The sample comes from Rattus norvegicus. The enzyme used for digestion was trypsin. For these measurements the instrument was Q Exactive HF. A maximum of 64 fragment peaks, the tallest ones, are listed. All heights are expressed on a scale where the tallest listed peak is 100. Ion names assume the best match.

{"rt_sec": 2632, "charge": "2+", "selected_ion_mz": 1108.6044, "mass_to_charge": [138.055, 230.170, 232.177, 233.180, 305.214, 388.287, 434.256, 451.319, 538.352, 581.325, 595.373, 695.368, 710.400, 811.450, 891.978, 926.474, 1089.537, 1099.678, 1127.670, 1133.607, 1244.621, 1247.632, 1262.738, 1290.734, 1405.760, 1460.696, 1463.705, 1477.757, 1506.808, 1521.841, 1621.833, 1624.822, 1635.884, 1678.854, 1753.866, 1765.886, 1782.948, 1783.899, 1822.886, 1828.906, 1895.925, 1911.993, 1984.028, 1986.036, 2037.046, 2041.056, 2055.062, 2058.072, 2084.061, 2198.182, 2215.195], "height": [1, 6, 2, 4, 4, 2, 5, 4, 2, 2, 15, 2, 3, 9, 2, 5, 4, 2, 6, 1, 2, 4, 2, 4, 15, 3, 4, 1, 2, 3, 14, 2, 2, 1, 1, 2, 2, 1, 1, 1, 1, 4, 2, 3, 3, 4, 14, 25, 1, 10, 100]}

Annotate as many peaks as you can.
451.319 y1 +K[TMTpro], 538.352 y2 +S, 595.373 y3 +G, 710.400 y4 +D, 811.450 y5 +T, 926.474 y6 +D, 1089.537 y7 +Y, 1521.841 y8 +K[TMTpro], 1635.884 y9 +N, 1782.948 y10 +F, 891.978 y10^2+, 434.256 b1 +[TMTpro]-E, 581.325 b2 +F, 695.368 b3 +N, 1127.670 b4 +K[TMTpro], 1290.734 b5 +Y, 1405.760 b6 +D, 1506.808 b7 +T, 1621.833 b8 +D, 1678.854 b9 +G, 1765.886 b10 +S, 1099.678 a4, 1262.738 a5, 305.214 cleaved tag

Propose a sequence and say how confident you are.
1) [TMTpro]-EFNK[TMTpro]YDTDGSK[TMTpro] (prob. 0.99)

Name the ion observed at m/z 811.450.
The signal at m/z 811.450 corresponds to y5, namely the last 5 residues (TDGSK), charge 1+.

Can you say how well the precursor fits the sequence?
Theoretical m/z 1108.6044; mass error 0.0 ppm.